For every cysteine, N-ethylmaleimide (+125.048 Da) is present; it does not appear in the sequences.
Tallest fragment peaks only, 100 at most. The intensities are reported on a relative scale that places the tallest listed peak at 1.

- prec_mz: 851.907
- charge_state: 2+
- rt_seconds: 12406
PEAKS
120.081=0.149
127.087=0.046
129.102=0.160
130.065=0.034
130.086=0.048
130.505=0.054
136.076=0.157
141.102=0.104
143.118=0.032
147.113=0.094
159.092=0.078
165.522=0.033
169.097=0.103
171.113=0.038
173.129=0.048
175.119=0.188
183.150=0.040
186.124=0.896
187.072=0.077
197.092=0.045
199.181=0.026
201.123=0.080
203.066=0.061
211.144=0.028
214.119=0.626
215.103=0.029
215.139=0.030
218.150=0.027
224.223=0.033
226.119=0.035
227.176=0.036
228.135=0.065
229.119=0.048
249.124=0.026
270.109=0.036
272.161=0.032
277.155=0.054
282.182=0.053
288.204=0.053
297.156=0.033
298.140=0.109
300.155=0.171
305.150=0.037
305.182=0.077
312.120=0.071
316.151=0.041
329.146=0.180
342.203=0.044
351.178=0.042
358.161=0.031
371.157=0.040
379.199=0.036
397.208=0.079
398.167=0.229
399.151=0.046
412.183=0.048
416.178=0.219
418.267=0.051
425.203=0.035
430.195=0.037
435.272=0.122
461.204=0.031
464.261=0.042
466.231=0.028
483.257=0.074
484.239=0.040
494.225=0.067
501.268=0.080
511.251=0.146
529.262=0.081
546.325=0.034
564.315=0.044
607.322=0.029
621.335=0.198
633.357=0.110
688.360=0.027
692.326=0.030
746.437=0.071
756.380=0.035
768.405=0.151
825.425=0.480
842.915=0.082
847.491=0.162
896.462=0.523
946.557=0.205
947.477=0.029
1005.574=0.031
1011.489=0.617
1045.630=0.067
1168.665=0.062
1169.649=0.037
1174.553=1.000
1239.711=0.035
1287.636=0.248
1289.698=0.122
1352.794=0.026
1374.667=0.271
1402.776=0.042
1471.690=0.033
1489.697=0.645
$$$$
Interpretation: NVDSLYDAGFGEFLR
Est. probability: 0.99
Modifications: none | Calculated mass: 1701.7999 Da | Intensity explained: 68% | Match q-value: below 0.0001 | Protein: DREF transcription factor (Dref, O96083) | Neutral mass: 1701.799 Da | Order taken from the database: N1-V2
Ion assignments:
120.081 → immonium F
136.076 → immonium Y
173.129 → SL-CO internal
175.119 → y1
186.124 → a2
197.092 → b2-NH3
201.123 → SL internal
203.066 → DS internal
214.119 → b2
215.103 → VD internal
277.155 → LY internal
288.204 → y2
298.140 → DSL-H2O internal
312.120 → b3-NH3
316.151 → DSL internal
329.146 → b3
398.167 → b4-H2O
399.151 → b4-NH3
416.178 → b4
435.272 → y3
501.268 → a5
511.251 → b5-H2O
529.262 → b5
564.315 → y4
621.335 → y5
692.326 → b6
768.405 → y6
825.425 → y7
896.462 → y8
1011.489 → y9
1174.553 → y10
1287.636 → y11
1374.667 → y12
1471.690 → y13-H2O
1489.697 → y13
Apparently also in the isolation window: GEILDEVVTLSQISAK [z=2] - y1 147.113, b2 187.072, y2 218.150, b3 300.155, y3 305.182, y4 418.267, y5 546.325, y6 633.357, y7 746.437, b7 756.380, y8 847.491, y9 946.557, y10 1045.630, y12 1289.698, y13 1402.776

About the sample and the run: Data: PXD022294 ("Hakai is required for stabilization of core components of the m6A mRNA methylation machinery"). The sample derives from Drosophila melanogaster. Recorded for this sample: strain: S2R+; material: cells; genotype: control knockdown (lacZ dsRNA). Digestion of the proteins employed trypsin. Acquisition: HCD on Q Exactive Plus.